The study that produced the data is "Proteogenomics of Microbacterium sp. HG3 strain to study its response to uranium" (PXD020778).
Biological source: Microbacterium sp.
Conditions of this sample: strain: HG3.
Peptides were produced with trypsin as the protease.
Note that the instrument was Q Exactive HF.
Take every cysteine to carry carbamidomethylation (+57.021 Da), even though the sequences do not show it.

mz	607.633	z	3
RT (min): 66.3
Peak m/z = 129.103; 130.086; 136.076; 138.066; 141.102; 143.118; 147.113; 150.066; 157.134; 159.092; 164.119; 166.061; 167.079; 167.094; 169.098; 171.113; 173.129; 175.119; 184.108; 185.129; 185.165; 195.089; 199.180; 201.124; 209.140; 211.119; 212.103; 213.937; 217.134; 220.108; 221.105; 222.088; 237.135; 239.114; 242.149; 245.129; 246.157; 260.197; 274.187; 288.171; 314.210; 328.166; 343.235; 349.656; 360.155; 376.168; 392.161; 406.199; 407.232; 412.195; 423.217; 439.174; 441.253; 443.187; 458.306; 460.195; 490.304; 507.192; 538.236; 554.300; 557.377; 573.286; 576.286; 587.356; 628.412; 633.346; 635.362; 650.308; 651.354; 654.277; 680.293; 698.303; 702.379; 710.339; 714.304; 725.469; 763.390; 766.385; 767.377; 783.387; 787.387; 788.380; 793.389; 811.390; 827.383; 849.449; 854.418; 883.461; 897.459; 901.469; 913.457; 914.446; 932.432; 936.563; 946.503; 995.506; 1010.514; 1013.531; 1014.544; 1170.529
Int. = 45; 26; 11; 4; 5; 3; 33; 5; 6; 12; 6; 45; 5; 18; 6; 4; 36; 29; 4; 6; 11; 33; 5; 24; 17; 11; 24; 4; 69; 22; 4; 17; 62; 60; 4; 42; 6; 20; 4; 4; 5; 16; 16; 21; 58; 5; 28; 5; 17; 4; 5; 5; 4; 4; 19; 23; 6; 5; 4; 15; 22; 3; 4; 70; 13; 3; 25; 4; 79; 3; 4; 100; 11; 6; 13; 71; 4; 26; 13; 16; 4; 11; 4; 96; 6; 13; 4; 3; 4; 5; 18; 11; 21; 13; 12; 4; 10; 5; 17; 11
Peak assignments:
- y1, 147.113
- y2, 260.197
- y3, 407.232
- y4, 554.300
- y5, 651.354
- y6, 766.385
- y7, 913.457
- b2, 239.114
- b6, 698.303
- b6^2, 349.656
- b7, 811.390
- b7^2, 406.199
- b10, 1170.529
- y1-H2O, 129.103
- y1-NH3, 130.086
- y3-CH4SO, 343.235
- y4-CH4SO, 490.304
- y5-CH4SO, 587.356
- y6-CH4SO, 702.379
- y7-CH4SO, 849.449
- y8-CH4SO, 946.503
- y13-NH3^2, 783.387
- b2-H2O, 221.105
- b6-H2O, 680.293
- a2, 211.119
- int. PFD, 360.155
- int. PFM[Oxidation], 392.161
- int. MRGD, 460.195
- int. DPFM[Oxidation], 507.192
Interpretation: THMRGDLPFDPFM[Oxidation]IK
Assignment confidence: near certain
Theoretical neutral mass: 1819.8749 Da; Intensity explained: 48%; Bond coverage: 10 of 14; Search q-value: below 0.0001; Precursor neutral mass: 1819.877 Da; Order taken from the database: T1-H2, M3-D6